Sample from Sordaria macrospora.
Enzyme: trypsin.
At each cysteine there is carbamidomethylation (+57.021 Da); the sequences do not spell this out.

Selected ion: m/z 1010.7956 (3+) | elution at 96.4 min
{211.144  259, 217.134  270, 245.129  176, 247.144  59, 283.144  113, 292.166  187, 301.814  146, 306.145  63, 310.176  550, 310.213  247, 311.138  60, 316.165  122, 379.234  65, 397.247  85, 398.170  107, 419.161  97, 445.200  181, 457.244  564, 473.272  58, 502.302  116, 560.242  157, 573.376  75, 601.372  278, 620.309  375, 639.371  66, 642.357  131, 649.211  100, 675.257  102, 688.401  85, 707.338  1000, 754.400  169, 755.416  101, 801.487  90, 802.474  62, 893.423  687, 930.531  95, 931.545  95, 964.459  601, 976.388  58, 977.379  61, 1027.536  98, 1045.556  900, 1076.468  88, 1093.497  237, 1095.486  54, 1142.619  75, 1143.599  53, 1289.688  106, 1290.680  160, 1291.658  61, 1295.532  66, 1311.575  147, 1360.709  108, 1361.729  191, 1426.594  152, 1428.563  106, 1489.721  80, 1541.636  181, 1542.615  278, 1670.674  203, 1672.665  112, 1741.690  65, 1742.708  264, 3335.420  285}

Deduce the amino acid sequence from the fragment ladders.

With m/z 1010.7956 and charge 3+, the precursor has a neutral mass of 3029.365 Da.

We read the y series from the C-terminus, starting from water plus a proton (19.018):
y2 310.176: +291.158 = perhaps K + Y (order unknown)
y3 457.244: +147.068 = F
y4 620.309: +163.065 = Y
y5 707.338: +87.029 = S
y6 893.423: +186.085 = W
y7 964.459: +71.036 = A
y8 1093.497: +129.038 = E
y(n) 1311.575: +218.078 = perhaps A + M(+15.99), or M + S (order unknown)
y(n) 1426.594: +115.019 = D
y(n) 1541.636: +115.042 = D
y(n) 1670.674: +129.038 = E
Going from the last y ion to the whole peptide (MH+): 1359.70 = a gap of unknown composition

b series from the N-terminal end, starting value H+ (1.007):
b2 292.166: +291.159 = perhaps K + Y (order unknown)
b4 502.302: +210.136 = perhaps L/I + P (order unknown)
b5 601.372: +99.070 = V
b6 688.401: +87.029 = S
b7 801.487: +113.086 = L/I
b8 930.531: +129.044 = E
b9 1045.556: +115.025 = D
b10 1142.619: +97.063 = P
b11 1289.688: +147.069 = F
b12 1360.709: +71.021 = A

These singly charged ions give only part of the sequence: [291.159 Da][210.136 Da]VSLEDPFAEDD[218.078 Da]EAWSYF[291.158 Da]. Read L as L or I.

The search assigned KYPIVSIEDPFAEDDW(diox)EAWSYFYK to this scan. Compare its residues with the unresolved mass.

291.159 Da is KY, whose residues add up to 291.158.
210.136 Da is PI, whose residues add up to 210.137.
218.078 Da is W(diox), whose residues add up to 218.069.
291.158 Da is YK, whose residues add up to 291.158.
Calculated mass 3029.365 Da; observed 3029.365 Da.

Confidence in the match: 0.90
Assigned peaks: y2 at 310.176; y3 at 457.244; y4 at 620.309; y5 at 707.338; y6 at 893.423; y7 at 964.459; y8 at 1093.497; y9 at 1311.575; y10 at 1426.594; y11 at 1541.636; y12 at 1670.674; y13 at 1741.690; b2 at 292.166; b4 at 502.302; b5 at 601.372; b6 at 688.401; b7 at 801.487; b8 at 930.531; b9 at 1045.556; b10 at 1142.619; b11 at 1289.688; b12 at 1360.709; y8-NH3 at 1076.468; b9-H2O at 1027.536; a5 at 573.376; int PI at 211.144; int PF-CO at 217.134; int PF at 245.129; int YF-CO at 283.144; int PIV at 310.213; int YF at 311.138; int PFA at 316.165; int PIVS at 397.247; int SYF at 398.170; int YPIV at 473.272; int PIVSIE at 639.371; b11 isotope at 1290.680